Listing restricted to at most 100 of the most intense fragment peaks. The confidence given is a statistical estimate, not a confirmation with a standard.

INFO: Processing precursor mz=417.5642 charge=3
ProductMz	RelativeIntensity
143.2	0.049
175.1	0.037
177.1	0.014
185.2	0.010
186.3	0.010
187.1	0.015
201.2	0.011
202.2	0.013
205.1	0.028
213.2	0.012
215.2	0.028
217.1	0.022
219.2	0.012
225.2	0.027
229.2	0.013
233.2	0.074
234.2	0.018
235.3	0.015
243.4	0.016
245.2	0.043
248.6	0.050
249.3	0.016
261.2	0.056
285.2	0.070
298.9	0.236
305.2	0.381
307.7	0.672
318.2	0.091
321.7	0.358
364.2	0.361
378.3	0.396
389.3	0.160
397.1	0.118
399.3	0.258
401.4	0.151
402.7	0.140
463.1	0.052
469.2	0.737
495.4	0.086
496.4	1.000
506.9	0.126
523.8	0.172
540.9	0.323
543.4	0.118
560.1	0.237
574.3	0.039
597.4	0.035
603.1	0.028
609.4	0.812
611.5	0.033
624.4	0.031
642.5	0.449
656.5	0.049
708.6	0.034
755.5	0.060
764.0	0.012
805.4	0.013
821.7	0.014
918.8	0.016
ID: (cam)-IKDEVLYWK
Estimated probability: 80%
Neutral mass: 1249.671 Da
Interpreted peaks:
ion	m/z
y3	496.4
y4	609.4
y4^2	305.2
y5	708.6
y8^2	540.9
b4	543.4
b5	642.5
b5^2	321.7
b6	755.5
b6^2	378.3
b5-H2O	624.4
a1	143.2

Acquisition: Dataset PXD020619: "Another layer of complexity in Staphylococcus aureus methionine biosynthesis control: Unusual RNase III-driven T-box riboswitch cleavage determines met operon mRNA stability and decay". Sample from Staphylococcus aureus subsp. aureus str. Newman. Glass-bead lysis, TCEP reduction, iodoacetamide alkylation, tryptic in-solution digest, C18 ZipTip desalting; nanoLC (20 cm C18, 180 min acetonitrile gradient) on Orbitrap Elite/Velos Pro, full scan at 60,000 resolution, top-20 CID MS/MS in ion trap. Peptides were generated by digestion with trypsin. Fragment tolerance: 0.5 m/z.